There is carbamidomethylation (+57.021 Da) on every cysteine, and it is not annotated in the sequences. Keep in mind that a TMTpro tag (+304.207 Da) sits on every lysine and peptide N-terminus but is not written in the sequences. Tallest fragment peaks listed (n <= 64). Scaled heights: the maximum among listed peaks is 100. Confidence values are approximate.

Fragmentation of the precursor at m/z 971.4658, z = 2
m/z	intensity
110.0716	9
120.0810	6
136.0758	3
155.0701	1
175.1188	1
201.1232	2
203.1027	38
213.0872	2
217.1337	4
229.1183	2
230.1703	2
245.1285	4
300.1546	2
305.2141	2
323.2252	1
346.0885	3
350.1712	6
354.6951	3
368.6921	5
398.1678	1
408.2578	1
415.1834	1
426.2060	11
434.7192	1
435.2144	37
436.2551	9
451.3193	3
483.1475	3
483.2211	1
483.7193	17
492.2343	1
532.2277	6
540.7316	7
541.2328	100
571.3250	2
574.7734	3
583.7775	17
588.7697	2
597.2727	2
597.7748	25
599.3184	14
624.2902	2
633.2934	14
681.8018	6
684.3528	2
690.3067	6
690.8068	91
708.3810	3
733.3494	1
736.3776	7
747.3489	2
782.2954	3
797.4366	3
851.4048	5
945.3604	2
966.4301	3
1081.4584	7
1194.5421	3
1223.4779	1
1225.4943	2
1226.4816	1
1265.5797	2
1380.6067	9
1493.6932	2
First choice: MYHDDDLADLVFPS - confident
Modified residues: only the fixed ones; Formula: C81[13C]7H129N17[15N]2O28S; Calculated mass: 1940.9151 Da; Explained intensity: 55%; Backbone bonds with an ion: 12 of 13; Protein: Microtubule-associated protein 4 (MAP4, P27816); Residues: 143-156; Measured neutral mass: 1940.917 Da
Labelled peaks: 203.1027 y2, 350.1712 y3, 436.2551 b1, 599.3184 b2, 736.3776 b3, 851.4048 b4, 966.4301 b5, 1081.4584 b6, 1194.5421 b7, 597.7748 b7++, 1265.5797 b8, 633.2934 b8++, 1380.6067 b9, 690.8068 b9++, 1493.6932 b10, 747.3489 b10++, 588.7697 b7-H2O++, 624.2902 b8-H2O++, 681.8018 b9-H2O++, 408.2578 a1, 571.3250 a2, 708.3810 a3, 201.1232 int DL-CO, 217.1337 int FP-CO, 229.1183 int DL, 245.1285 int FP, 300.1546 int DLA, 346.0885 int DDD, 415.1834 int DDLA, 483.1475 int HDDD, 110.0716 immonium H, 120.0810 immonium F, 136.0758 immonium Y, 305.2141 intact tag

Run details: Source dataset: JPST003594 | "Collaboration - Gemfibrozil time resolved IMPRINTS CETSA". Biological source: Homo sapiens. The peptides come from proteins digested with trypsin. The spectra come from Q Exactive, and fragmentation was by HCD.